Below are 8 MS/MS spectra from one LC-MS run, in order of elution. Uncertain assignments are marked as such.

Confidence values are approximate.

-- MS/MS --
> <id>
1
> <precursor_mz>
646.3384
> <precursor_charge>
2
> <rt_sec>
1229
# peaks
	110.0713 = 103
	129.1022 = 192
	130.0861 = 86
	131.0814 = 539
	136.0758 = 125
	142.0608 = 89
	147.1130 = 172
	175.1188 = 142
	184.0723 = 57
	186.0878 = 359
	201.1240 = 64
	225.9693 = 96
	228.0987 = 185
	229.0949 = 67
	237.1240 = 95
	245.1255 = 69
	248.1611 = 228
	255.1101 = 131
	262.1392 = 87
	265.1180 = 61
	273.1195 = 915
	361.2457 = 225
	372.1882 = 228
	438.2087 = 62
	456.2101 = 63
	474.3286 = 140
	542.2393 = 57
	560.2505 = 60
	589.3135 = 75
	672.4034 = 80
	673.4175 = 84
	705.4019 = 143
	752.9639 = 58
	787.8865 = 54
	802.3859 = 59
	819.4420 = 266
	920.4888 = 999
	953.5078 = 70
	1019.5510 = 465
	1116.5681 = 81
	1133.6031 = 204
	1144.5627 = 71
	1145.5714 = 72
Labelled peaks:
ion	m/z
y1 +K	147.1130
y2 +T	248.1611
y3 +L	361.2457
y4 +I	474.3286
y6 +C[Carbamidomethyl]A	705.4019
y7 +N	819.4420
y8 +T	920.4888
y9 +V	1019.5510
y10 +N	1133.6031
b2 +[Carbamidomethyl]-TN	273.1195
b3 +V	372.1882
b10	1145.5714
y1-H2O	129.1022
y1-NH3	130.0861
y10-NH3	1116.5681
b2-H2O	255.1101
b4-NH3	456.2101
a1	131.0814
a2	245.1255
int(VT)	201.1240
Match: [Carbamidomethyl]-TNVTNC[Carbamidomethyl]AILTK
Confidence: 85%
Could also be: something else, 15%

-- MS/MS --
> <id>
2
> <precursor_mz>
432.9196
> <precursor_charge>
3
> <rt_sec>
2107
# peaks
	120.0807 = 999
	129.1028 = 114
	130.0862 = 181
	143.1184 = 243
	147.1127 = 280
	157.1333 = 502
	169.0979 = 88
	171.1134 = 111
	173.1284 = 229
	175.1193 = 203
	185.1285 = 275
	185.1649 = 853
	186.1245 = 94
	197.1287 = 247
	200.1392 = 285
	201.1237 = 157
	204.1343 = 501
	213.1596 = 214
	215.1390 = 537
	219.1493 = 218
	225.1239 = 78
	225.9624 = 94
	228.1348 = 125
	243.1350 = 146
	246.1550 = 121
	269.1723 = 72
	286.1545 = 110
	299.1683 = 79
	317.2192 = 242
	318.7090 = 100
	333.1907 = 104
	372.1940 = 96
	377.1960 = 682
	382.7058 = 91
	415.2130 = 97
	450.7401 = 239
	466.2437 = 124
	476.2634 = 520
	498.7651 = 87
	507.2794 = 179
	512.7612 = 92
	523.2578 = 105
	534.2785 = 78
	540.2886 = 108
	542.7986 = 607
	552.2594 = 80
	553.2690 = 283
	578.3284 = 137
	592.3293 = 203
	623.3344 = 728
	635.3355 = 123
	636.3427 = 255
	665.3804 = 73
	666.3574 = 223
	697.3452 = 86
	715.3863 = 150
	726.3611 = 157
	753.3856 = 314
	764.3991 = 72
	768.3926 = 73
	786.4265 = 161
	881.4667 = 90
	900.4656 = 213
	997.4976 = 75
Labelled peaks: no assignments
Match: no reliable match

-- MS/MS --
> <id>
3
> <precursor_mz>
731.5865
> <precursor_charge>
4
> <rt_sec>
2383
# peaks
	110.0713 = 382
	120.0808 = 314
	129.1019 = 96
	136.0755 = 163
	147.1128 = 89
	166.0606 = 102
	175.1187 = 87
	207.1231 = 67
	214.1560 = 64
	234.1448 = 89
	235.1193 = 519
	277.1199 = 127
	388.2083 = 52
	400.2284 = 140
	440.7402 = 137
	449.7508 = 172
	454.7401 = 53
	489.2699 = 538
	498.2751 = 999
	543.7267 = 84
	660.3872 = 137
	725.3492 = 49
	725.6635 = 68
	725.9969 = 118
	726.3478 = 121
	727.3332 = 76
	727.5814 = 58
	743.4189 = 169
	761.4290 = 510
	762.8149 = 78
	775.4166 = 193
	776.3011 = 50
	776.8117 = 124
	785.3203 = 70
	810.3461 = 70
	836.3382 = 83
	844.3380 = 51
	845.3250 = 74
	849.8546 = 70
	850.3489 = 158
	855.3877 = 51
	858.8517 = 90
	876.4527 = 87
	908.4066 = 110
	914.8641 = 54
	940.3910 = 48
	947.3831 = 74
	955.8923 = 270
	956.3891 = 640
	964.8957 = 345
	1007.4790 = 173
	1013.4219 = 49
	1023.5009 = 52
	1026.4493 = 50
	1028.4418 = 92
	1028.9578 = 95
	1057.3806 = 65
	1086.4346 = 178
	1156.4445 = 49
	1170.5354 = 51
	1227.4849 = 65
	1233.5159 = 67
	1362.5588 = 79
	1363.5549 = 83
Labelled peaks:
ion	m/z
y1 +R	175.1187
y3 +PQ	400.2284
y5 +FI	660.3872
y6 +T	761.4290
y7^2+ +H	449.7508
y8^2+ +P	498.2751
y17^2+	1026.4493
b13^2+	785.3203
b14^2+ +F	858.8517
b16^2+ +PD	964.8957
b17^2+ +P	1013.4219
y6-H2O	743.4189
y7-H2O^2+	440.7402
y8-H2O^2+	489.2699
b7-NH3	855.3877
b13-NH3^2+	776.8117
b14-H2O^2+	849.8546
b14-NH3^2+	850.3489
b16-H2O^2+	955.8923
b16-NH3^2+	956.3891
a2	214.1560
precursor-NH3^4+	727.3332
int(PH-CO)	207.1231
int(PH)	235.1193
imm H	110.0713
imm F	120.0808
imm Y	136.0755
precursor-NH3^4+ iso1	727.5814
Match: QLC[Carbamidomethyl]HYAVSNDEDHFPDPHTFIPQR
Confidence: 90%

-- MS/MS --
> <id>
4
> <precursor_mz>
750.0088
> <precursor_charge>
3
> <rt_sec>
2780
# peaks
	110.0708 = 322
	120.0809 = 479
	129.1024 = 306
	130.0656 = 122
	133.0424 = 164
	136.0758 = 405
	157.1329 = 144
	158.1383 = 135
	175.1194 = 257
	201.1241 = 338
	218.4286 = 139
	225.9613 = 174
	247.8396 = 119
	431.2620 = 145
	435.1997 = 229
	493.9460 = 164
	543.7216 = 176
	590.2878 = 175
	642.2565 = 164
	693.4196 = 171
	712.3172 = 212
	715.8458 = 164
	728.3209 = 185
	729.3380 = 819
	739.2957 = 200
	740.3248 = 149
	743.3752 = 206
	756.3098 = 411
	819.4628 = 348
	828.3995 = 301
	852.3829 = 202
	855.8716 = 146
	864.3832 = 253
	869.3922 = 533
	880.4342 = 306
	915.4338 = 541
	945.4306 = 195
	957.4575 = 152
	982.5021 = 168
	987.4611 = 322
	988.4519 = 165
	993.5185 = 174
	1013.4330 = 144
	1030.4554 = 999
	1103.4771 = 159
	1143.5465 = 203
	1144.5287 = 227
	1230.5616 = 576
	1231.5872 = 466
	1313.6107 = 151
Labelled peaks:
ion	m/z
y1 +R	175.1194
y5	729.3380
y6 +V	828.3995
y7 +S	915.4338
y8 +D	1030.4554
y9 +L	1143.5465
y10 +S	1230.5616
b6	642.2565
b7 +N	756.3098
b8 +I	869.3922
b8^2+	435.1997
b10 +M[Oxidation]S	1103.4771
y5-NH3	712.3172
y8-NH3	1013.4330
y11-CH4SO	1313.6107
b10-NH3^2+	543.7216
b16-H2O^2+	864.3832
int(SL)	201.1241
imm H	110.0708
imm F	120.0809
imm Y	136.0758
Match: GNHDAFNIM[Oxidation]SLDSVNNYYR with an M+2 precursor
Confidence: 99%

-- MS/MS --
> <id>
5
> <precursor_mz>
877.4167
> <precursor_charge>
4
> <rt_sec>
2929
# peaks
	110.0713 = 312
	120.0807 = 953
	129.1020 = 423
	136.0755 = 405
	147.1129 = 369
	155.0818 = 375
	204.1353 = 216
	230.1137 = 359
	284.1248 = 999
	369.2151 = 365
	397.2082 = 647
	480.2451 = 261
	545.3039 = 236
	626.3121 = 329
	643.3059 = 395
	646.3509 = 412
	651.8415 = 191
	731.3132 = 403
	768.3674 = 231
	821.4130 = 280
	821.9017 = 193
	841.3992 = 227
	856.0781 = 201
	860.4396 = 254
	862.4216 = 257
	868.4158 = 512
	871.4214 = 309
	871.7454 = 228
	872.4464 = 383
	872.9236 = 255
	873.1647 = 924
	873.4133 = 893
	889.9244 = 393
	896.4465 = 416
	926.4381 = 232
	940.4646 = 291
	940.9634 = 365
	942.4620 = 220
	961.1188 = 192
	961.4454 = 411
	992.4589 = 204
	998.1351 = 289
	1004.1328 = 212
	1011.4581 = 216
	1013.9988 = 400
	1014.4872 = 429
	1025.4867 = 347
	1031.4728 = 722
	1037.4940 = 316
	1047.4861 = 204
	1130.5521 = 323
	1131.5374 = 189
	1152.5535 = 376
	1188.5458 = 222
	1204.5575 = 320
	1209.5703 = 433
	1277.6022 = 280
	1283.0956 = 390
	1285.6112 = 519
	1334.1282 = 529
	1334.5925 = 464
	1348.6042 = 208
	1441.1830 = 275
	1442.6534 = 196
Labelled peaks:
ion	m/z
y1 +K	147.1129
y5	545.3039
y6 +T	646.3509
y8 +SY	896.4465
y9 +E	1025.4867
y10 +Y	1188.5458
y11 +P	1285.6112
y11^2+	643.3059
y14^2+ +VEK	821.4130
y15^2+ +H	889.9244
y16^2+ +T	940.4646
y17^2+ +F	1013.9988
y19^3+ +FE	768.3674
y20^2+ +D	1209.5703
y21^2+ +F	1283.0956
y24^2+ +SQT	1441.1830
y24^3+	961.1188
y26^3+ +TQ	1037.4940
b2 +PG	155.0818
b3 +E	284.1248
b4 +I	397.2082
b6 +TQ	626.3121
b8 +SQ	841.3992
b9 +T	942.4620
b11 +FD	1204.5575
b18^2+	1047.4861
y1-H2O	129.1020
b5-H2O	480.2451
b12-NH3	1334.5925
a4	369.2151
precursor-H2O^4+	872.9236
precursor-NH3^4+	873.1647
int(TQ)	230.1137
imm H	110.0713
imm F	120.0807
imm Y	136.0755
precursor-NH3^4+ iso1	873.4133
y16^2+ iso1	940.9634
y24^3+ iso1	961.4454
Match: PGEITQSQTFDFEFTHVEKPYESYTGQNVK
Confidence: 50%
Could also be: PGELTQSQTFDFEFTHVEKPYESYTGQNVK, 50%

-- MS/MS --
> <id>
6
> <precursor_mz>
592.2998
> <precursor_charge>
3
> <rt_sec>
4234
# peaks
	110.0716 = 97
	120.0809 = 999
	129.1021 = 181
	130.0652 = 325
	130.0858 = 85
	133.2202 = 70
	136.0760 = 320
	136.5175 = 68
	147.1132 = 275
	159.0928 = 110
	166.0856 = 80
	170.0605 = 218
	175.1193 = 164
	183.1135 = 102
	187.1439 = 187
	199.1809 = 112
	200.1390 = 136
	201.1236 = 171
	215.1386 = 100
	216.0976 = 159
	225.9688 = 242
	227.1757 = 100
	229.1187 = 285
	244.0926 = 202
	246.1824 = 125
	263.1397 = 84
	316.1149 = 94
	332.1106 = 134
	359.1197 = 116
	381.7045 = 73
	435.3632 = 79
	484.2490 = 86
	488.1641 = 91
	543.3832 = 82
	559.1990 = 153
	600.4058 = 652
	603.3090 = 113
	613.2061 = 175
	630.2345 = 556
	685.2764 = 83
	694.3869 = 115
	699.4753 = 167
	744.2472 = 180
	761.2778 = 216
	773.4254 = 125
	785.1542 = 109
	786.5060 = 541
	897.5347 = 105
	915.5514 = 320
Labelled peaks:
ion	m/z
y1 +K	147.1132
y2 +V	246.1824
y5 +LAL	543.3832
y6 +G	600.4058
y7 +V	699.4753
y8 +S	786.5060
y9 +E	915.5514
b2 +[Carbamidomethyl]-GE	244.0926
b3 +D	359.1197
b4 +E	488.1641
b5 +A	559.1990
b6 +A	630.2345
b7 +M	761.2778
y1-H2O	129.1021
y1-NH3	130.0858
y9-H2O	897.5347
a2	216.0976
int(VE-CO)	201.1236
int(VE)	229.1187
int(DEA)	316.1149
Match: [Carbamidomethyl]-GEDEAAMVESVGLALVK
Confidence: 70%
Could also be: something else, 30%

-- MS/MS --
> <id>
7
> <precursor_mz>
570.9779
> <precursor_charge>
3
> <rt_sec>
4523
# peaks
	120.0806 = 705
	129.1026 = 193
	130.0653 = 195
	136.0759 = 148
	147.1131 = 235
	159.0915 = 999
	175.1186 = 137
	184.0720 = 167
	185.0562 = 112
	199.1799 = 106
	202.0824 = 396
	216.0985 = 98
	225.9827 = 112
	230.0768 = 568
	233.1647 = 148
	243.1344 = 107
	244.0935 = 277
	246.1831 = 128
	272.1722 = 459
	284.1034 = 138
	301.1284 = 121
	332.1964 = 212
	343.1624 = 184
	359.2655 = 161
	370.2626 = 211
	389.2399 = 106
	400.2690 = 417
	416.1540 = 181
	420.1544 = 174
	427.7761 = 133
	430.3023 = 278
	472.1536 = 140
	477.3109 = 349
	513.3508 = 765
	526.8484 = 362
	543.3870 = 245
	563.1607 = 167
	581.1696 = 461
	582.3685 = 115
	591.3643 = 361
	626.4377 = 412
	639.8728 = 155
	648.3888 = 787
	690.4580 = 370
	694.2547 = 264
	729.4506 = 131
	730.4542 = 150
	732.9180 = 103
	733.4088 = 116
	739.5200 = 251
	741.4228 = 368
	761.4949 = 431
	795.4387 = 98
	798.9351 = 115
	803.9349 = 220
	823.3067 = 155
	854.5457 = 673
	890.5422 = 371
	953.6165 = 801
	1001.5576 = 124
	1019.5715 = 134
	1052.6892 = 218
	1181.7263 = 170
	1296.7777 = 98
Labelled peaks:
ion	m/z
y1 +R	175.1186
y2 +P	272.1722
y3 +K	400.2690
y4 +L	513.3508
y5 +I	626.4377
y6 +L	739.5200
y6^2+	370.2626
y7 +D	854.5457
y7^2+	427.7761
y8 +V	953.6165
y8^2+	477.3109
y9 +V	1052.6892
y9^2+	526.8484
y10 +E	1181.7263
y10^2+	591.3643
y11^2+ +N	648.3888
y12^2+ +W	741.4228
y13^2+ +D	798.9351
b2 +ND	230.0768
b3 +W	416.1540
y10-H2O^2+	582.3685
y11-NH3^2+	639.8728
y12-NH3^2+	732.9180
a2	202.0824
int(NE-CO)	216.0985
int(NE)	244.0935
int(WN)	301.1284
int(NEV)	343.1624
imm W	159.0915
Match: NDWNEVVDLILKPR
Confidence: 99%

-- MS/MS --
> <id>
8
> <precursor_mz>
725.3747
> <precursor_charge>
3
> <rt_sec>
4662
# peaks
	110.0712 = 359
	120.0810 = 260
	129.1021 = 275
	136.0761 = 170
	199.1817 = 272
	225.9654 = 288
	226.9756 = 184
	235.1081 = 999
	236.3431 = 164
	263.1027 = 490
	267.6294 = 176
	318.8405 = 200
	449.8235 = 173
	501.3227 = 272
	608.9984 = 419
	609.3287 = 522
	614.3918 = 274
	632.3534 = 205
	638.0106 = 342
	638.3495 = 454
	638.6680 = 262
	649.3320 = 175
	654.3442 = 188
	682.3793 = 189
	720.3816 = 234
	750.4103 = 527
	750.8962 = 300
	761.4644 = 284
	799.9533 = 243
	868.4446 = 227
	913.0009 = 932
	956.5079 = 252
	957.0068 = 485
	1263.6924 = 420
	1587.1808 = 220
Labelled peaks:
ion	m/z
y5	501.3227
y6 +L	614.3918
y7 +F	761.4644
y11	1263.6924
y11^2+	632.3534
y13^2+ +HV	750.4103
y14^2+ +V	799.9533
y16^2+ +PE	913.0009
y16^3+	608.9984
y17^2+ +S	956.5079
y17^3+	638.0106
b2 +DF	263.1027
a2	235.1081
imm H	110.0712
imm F	120.0810
y16^3+ iso1	609.3287
y17^3+ iso1	638.3495
y17^2+ iso1	957.0068
Match: DFSPEVHVAMDK[Carbamidomethyl]FLAALAR
Confidence: 20%
Could also be: DFSPEVHVAMD[Carbamidomethyl]KFLAALAR, 10%; DFSPEVHVAM[Carbamidomethyl]DKFLAALAR, 5%; something else, 65%

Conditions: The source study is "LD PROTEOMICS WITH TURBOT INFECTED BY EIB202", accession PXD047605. This one is from Scophthalmus maximus. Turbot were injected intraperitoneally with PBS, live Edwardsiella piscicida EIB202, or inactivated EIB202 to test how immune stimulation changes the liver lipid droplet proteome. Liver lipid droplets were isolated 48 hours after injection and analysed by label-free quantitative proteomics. Experimental condition: material: liver lipid droplets; time: 48 hours post-injection; treatment: PBS injection (control). The proteins were cleaved with trypsin. Fragmentation: HCD; instrument: Q Exactive HF.